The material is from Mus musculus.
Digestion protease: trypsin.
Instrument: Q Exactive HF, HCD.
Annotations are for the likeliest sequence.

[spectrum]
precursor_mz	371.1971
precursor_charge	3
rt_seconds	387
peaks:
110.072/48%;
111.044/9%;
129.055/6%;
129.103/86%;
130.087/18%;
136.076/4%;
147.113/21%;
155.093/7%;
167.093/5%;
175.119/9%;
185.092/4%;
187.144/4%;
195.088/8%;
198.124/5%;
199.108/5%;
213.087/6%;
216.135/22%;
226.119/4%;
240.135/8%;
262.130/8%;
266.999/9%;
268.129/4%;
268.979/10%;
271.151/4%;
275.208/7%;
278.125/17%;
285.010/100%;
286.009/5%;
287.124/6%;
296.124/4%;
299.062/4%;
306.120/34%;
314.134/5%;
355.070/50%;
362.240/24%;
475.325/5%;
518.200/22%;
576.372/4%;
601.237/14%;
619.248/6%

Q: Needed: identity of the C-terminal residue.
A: That is lysine (K).

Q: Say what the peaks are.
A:
m/z 147.113: y1
m/z 275.208: y2
m/z 362.240: y3
m/z 475.325: y4
m/z 576.372: y5
m/z 129.103: y1-H2O
m/z 130.087: y1-NH3
m/z 306.120: b3-H2O
m/z 518.200: b5-H2O
m/z 619.248: b6-H2O
m/z 296.124: internal PDT-H2O
m/z 314.134: internal PDT
m/z 110.072: imm. H

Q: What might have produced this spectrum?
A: EGHPDTLSKK
Confidence: very strong